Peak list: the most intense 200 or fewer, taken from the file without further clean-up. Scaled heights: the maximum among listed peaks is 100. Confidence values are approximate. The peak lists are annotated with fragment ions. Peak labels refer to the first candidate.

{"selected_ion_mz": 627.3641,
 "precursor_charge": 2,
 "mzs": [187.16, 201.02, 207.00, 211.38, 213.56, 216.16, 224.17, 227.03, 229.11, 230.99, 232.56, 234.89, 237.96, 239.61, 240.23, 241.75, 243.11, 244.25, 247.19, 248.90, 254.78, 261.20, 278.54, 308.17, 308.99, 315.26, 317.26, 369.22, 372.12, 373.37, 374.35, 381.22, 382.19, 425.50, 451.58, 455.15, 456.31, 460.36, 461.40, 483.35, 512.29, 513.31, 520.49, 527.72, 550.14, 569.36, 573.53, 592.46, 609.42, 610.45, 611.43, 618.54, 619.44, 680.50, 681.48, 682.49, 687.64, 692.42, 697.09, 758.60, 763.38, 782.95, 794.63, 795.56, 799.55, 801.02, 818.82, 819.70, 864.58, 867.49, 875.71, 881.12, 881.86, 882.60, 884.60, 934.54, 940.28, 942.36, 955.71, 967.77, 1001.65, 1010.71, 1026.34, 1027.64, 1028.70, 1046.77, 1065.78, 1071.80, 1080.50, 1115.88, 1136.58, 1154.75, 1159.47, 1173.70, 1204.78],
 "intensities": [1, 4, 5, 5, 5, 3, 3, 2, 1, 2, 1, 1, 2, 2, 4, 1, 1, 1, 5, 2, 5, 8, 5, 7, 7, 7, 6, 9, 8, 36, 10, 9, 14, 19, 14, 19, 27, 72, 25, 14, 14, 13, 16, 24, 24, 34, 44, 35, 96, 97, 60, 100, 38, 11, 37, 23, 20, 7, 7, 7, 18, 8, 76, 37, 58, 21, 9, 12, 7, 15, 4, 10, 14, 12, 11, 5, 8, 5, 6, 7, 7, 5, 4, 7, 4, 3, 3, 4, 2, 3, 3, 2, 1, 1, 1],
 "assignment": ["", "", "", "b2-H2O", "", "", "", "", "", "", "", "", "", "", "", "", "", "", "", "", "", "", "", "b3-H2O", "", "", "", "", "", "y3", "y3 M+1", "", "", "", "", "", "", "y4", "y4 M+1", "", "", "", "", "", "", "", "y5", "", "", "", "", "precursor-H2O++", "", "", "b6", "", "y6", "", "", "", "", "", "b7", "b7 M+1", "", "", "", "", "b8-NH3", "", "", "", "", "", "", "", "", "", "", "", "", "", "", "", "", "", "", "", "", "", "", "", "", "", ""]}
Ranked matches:
- NNPQINLSLLK (very likely)
Modified residues: none
Calculated monoisotopic mass: 1252.7139 Da
Backbone bonds with an ion: 4 of 10
Protein match: Alpha-protein kinase 1 (ALPK1, Q96QP1)
Organism: Homo sapiens
Neutral mass: 1252.714 Da

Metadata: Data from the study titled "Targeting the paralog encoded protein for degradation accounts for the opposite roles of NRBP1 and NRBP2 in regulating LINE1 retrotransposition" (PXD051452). The sample analysed here came from Homo sapiens. CHAPS lysis, anti-NRBP1/2 or IgG immunoprecipitation on Protein G Dynabeads, 4–12% Bis-Tris gel, in-gel trypsin digestion; nanoLC C18 on LTQ Orbitrap XL (TOP5) or Orbitrap Elite (TOP25), data-dependent acquisition. Recorded for this sample: strain: MCF-7; material: cells; extract: immunoprecipitate, in-gel trypsin digest. The digesting enzyme was trypsin. Expect fragment mass errors of up to 0.5 m/z.